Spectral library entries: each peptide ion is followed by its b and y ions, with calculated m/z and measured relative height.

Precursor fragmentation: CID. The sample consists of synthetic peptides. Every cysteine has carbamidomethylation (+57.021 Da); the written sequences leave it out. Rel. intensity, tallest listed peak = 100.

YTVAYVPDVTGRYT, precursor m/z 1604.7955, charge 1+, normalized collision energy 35
496.251 2 y4
597.299 3 y5
598.287 2 b5
696.367 100 y6
697.356 7 b6
794.408 5 b7
811.394 2 y7
908.447 22 y8
909.435 2 b8
1007.516 6 y9
1008.504 2 b9
1170.579 10 y10
1241.616 9 y11
1322.674 56 b12
1340.684 10 y12
1441.732 5 y13
1485.737 35 b13

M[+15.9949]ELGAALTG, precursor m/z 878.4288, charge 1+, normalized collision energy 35
277.085 2 b2
390.169 6 b3
447.191 1 b4
489.267 4 y6
518.228 7 b5
589.265 36 b6
602.351 11 y7
702.349 100 b7
731.393 3 y8
803.397 84 b8

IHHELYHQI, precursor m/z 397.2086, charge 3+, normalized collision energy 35
132.102 2 y1
194.608 2 b3²⁺
251.150 13 b2
259.130 9 b4²⁺
260.160 6 y2
315.672 19 b5²⁺
337.187 3 y5²⁺
388.209 29 b3
465.733 36 b7²⁺
470.238 15 y7²⁺
517.252 21 b4
529.762 35 b8²⁺
538.767 100 y8²⁺
560.283 20 y4
630.336 2 b5
673.367 4 y5
793.399 4 b6
802.409 2 y6
930.458 1 b7

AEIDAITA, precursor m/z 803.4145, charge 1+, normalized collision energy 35
314.171 3 b3
429.198 3 b4
490.251 1 y5
500.235 34 b5
603.335 2 y6
613.319 100 b6
714.367 43 b7
732.377 1 y7

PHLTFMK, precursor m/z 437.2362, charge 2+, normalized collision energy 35
147.113 7 y1
235.119 69 b2
278.153 3 y2
348.203 5 b3
388.710 100 y6²⁺
425.222 4 y3
449.251 1 b4
526.269 19 y4
596.319 6 b5
639.353 100 y5
727.360 19 b6
776.412 15 y6

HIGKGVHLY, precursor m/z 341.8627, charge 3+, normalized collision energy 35
154.589 2 b3²⁺
182.081 53 y1
216.616 2 y3²⁺
218.637 6 b4²⁺
247.148 2 b5²⁺
251.150 32 b2
295.165 40 y2
296.682 4 b6²⁺
308.172 2 b3
365.211 55 b7²⁺
387.219 6 y7²⁺
421.753 100 b8²⁺
432.224 6 y3
436.267 9 b4
443.761 13 y8²⁺
531.293 2 y4
588.314 6 y5
592.357 21 b6

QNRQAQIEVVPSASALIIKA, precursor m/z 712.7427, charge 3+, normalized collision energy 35
218.150 4 y2
243.109 1 b2
331.234 2 y3
399.210 1 b3
420.228 3 b7²⁺
444.318 3 y4
484.749 7 b8²⁺
485.800 34 y10²⁺
527.268 16 b4
534.283 45 b9²⁺
535.334 16 y11²⁺
557.402 3 y5
583.817 77 b10²⁺
584.869 8 y12²⁺
598.306 4 b5
628.439 5 y6
632.344 14 b11²⁺
649.390 7 y13²⁺
675.860 10 b12²⁺
726.364 2 b6
754.894 7 b14²⁺
769.961 3 y15²⁺
786.508 2 y8
805.480 6 y16²⁺
839.448 13 b7
846.955 8 b16²⁺
869.509 5 y17²⁺
873.540 6 y9
903.497 26 b17²⁺
947.560 5 y18²⁺
960.039 100 b18²⁺
968.491 5 b8
970.593 62 y10
1004.581 3 y19²⁺
1024.087 4 b19²⁺
1067.559 3 b9
1069.662 4 y11
1166.628 11 b10
1168.730 2 y12
1297.773 1 y13

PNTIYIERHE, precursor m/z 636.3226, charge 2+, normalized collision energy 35
212.103 9 b2
285.119 12 y2
313.151 26 b3
342.177 2 y5²⁺
423.709 4 y6²⁺
426.235 9 b4
441.220 29 y3
480.251 3 y7²⁺
530.775 19 y8²⁺
562.796 100 b9²⁺
570.263 48 y4
587.796 21 y9²⁺
589.298 21 b5
683.347 39 y5
702.382 3 b6
831.425 6 b7
846.410 81 y6
959.495 28 y7
987.526 14 b8
1060.542 16 y8
1124.585 8 b9
1174.585 3 y9

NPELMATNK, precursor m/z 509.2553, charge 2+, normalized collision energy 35
147.113 1 y1
212.103 10 b2
261.156 6 y2
341.146 12 b3
362.203 13 y3
403.707 3 y7²⁺
433.241 30 y4
452.234 100 y8²⁺
454.230 17 b4
564.281 42 y5
585.270 10 b5
656.307 8 b6
677.365 32 y6
757.355 6 b7
806.408 19 y7
871.398 3 b8
903.460 2 y8

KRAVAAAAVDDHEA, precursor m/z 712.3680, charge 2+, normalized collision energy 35
356.156 11 y3
455.309 2 b4
471.183 7 y4
526.346 9 b5
534.793 2 b11²⁺
570.270 2 y12²⁺
586.210 5 y5
597.383 7 b6
603.323 31 b12²⁺
668.420 100 b7
685.279 9 y6
739.457 4 b8
756.316 3 y7
827.353 1 y8
838.526 12 b9
898.390 2 y9
953.553 20 b10
1068.496 24 y11
1205.639 2 b12

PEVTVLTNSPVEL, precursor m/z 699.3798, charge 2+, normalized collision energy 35
227.103 3 b2
261.145 4 y2
326.171 7 b3
360.213 9 y3
427.219 6 b4
457.266 11 y4
526.287 28 b5
544.298 24 y5
639.371 100 b6
658.341 17 y6
740.419 12 b7
759.388 91 y7
854.462 26 b8
872.472 40 y8
941.494 13 b9
971.541 7 y9
1038.547 14 b10
1072.589 4 y10
1137.615 15 b11
1171.657 6 y11
1266.658 6 b12

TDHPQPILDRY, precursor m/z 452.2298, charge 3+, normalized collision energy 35
182.081 9 y1
226.100 2 b4²⁺
283.650 7 y4²⁺
290.130 8 b5²⁺
338.182 21 y2
354.141 5 b3
388.719 29 y6²⁺
395.198 73 b7²⁺
501.274 7 y8²⁺
566.293 100 y4
569.804 2 y9²⁺
579.252 24 b5
587.304 16 b10²⁺
627.317 1 y10²⁺
676.305 3 b6
679.377 3 y5
776.430 4 y6
789.389 4 b7